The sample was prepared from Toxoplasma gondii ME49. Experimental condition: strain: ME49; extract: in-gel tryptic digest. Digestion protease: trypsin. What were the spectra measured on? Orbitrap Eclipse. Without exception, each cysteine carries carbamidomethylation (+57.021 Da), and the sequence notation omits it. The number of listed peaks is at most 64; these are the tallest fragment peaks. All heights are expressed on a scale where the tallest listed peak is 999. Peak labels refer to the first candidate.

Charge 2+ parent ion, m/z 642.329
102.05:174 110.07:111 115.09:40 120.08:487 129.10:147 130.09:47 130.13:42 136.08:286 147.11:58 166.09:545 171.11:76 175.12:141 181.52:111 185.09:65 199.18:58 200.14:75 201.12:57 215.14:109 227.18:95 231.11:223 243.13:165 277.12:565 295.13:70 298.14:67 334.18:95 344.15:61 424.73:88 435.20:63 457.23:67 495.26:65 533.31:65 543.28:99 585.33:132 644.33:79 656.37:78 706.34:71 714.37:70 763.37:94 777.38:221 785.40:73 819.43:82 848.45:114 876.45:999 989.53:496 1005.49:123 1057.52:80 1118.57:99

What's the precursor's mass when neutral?
From (m/z − 1.00728) × 2 we get 1282.643 Da.

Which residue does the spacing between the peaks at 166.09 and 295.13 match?
The residue matching the gap of 129.04 is glutamate (E), residue mass 129.04.

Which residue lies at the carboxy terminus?
The residue is phenylalanine (F).

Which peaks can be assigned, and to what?
y1+: 166.09
y2+: 295.13
b2+: 171.11
b3+: 334.18
b5+: 533.31
b7+: 777.38
b8+: 876.45
b9+: 989.53
b9++: 495.26
b10+: 1118.57
y2-H2O+: 277.12
b6-H2O+: 644.33
a8+: 848.45
int AK: 200.14
int LE-CO: 215.14
int LE: 243.13
int EDV: 344.15
int EDVL: 457.23
imm E: 102.05
imm F: 120.08
imm Y: 136.08

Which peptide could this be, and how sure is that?
LGYAKEDVLEF
Conf.: secure

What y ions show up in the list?
y1 and y2.

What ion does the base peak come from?
The signal at m/z 876.45 corresponds to b8+, namely the first 8 residues (LGYAKEDV), charge 1+.

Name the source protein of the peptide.
NADH-cytochrome b5 reductase (TGME49_262910, A0A125YK00), residues 329 to 339.